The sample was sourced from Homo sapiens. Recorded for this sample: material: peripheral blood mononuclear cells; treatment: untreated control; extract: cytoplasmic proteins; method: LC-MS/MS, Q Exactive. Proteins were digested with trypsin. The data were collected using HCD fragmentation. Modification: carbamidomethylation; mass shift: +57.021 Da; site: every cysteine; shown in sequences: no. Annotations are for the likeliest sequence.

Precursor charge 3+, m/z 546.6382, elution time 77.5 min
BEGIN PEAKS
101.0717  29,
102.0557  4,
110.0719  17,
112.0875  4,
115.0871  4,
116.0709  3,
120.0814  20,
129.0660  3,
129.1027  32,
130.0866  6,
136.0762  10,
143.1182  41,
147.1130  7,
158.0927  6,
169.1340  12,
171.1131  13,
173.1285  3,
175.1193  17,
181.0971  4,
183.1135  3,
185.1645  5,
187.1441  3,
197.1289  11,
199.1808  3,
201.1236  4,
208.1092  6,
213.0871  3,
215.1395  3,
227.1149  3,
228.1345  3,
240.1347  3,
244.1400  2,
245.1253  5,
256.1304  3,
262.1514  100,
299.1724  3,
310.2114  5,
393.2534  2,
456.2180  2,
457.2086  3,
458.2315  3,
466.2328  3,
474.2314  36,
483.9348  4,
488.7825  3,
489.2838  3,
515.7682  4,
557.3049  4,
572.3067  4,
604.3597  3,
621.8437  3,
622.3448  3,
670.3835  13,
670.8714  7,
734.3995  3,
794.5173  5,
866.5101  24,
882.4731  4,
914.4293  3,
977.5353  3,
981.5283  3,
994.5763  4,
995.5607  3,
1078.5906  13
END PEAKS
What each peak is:
imm. Q: 101.0717
imm. R-NH3: 112.0875
a2: 143.1182
y1-NH3: 158.0927
internal PV-CO: 169.1340
b2: 171.1131
y1: 175.1193
internal PV: 197.1289
internal DP: 213.0871
internal VQ: 228.1345
y2-H2O: 244.1400
y2-NH3: 245.1253
y2: 262.1514
b3: 299.1724
internal PVL: 310.2114
y4-H2O: 456.2180
y4-NH3: 457.2086
y8²⁺: 466.2328
y4: 474.2314
y9²⁺: 515.7682
y10²⁺: 572.3067
y11²⁺: 621.8437
y11²⁺ M+1: 622.3448
y13²⁺: 734.3995
y8-NH3: 914.4293
Suggested sequence: AVQPVLVSRVDPDSR (0.99)
Modifications: none | Molecular formula: C70H120N22O23 | Calculated mass: 1636.8897 Da | Precursor mass error: +1.9 ppm | Protein's organism: Homo sapiens